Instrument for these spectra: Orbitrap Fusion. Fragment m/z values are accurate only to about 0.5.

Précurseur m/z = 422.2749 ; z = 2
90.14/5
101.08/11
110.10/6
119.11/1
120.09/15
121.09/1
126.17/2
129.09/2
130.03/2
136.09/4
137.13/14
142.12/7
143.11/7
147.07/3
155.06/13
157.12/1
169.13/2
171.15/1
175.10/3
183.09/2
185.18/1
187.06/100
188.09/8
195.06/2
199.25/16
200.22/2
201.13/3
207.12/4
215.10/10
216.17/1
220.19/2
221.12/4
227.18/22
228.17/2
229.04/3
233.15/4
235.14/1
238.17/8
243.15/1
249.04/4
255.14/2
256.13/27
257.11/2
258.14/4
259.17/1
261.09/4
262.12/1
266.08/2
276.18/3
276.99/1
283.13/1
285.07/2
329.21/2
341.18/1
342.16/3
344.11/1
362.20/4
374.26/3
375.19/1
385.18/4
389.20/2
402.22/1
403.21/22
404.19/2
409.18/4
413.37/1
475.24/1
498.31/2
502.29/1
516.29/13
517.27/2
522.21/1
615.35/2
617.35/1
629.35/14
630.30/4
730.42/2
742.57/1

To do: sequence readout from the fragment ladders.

At charge 2+, a precursor m/z of 422.2749 gives a neutral mass of 842.535 Da.

Series: y; read from: C-terminus; start: water plus a proton (19.018):
y? 155.06: +136.04 = an unassigned stretch
y? 256.13: +101.07 = T
y? 403.21: +147.08 = F
y? 516.29: +113.08 = L/I
y? 629.35: +113.06 = L/I
Final y -> MH+: 214.19 = possibly D + V, or L/I + T

Combined: (214.19 Da)LLFT(136.04 Da). These steps give only the mass of each gap. I and L are not distinguished.

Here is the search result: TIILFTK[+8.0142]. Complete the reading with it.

- TI: calculated 214.132, observed 214.19
- K[+8.0142]: calculated 136.109, observed 136.04
Peptide mass: 842.536 Da (calculated).

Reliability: very strong
Fragment assignments: imm. F (120.09) | y1-H2O (137.13) | y1 (155.06) | a2 (187.06) | b2 (215.10) | y2-H2O (238.17) | y2 (256.13) | y3-H2O (385.18) | y3 (403.21) | y3 isotope (404.19) | y4-H2O (498.31) | y4 (516.29) | y4 isotope (517.27) | y5 (629.35) | y5 isotope (630.30)